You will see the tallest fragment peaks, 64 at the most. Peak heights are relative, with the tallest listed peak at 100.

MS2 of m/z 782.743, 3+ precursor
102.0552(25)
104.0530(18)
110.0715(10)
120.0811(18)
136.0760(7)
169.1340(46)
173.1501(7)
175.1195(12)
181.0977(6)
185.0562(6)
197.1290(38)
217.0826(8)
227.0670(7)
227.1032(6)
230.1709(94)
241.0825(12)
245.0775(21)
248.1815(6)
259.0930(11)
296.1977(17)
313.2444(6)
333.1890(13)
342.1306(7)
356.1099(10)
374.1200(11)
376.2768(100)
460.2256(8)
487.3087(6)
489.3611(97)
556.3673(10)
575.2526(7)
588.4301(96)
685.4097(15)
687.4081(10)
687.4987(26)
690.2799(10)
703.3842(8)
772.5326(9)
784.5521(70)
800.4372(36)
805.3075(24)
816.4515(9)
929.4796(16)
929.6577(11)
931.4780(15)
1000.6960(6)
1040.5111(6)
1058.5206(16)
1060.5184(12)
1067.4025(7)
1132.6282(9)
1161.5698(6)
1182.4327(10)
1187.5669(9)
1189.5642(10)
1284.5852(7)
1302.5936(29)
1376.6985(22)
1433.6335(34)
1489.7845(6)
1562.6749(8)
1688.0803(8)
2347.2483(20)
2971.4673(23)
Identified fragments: 376.28: y1 | 489.36: y2 | 588.43: y3 | 687.50: y4 | 784.55: y5 | 687.41: b4 | 816.45: b5 | 931.48: b6 | 1060.52: b7 | 1189.56: b8 | 1433.63: b10 | 1562.67: b11 | 1161.57: a8 | 169.13: int PV-CO | 197.13: int PV | 217.08: int ED-CO | 227.07: int ED-H2O | 227.10: int EP | 241.08: int EE-H2O | 245.08: int ED | 259.09: int EE | 296.20: int PVV | 342.13: int DEP | 356.11: int EDE-H2O | 374.12: int EDE | 487.31: int K(+229.16)E | 556.37: int PTK(+229.16) | 685.41: int PTK(+229.16)E | 703.38: int TK(+229.16)ED | 800.44: int PTK(+229.16)ED | 929.48: int PTK(+229.16)EDE | 102.06: imm. E | 104.05: imm. M | 230.17: intact tag
Best match: MPTK(+229.16)EDEEEDEPVVIK(+229.16) (99%)
Molecular formula: C96[13C]8H170N20[15N]2O36S; Calculated monoisotopic mass: 2345.2078 Da; Bonds covered: 11 of 15; Protein: Targeting protein for Xklp2 (TPX2, Q9ULW0); Residues: 497-512; Species: Homo sapiens

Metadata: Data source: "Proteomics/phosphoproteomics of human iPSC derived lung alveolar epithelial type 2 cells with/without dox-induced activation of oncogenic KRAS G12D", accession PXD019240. Biological source: Homo sapiens. Digestion: trypsin. Instrument = Q Exactive HF-X. Fragments with a clear isotope pattern were recalculated as singly charged ions.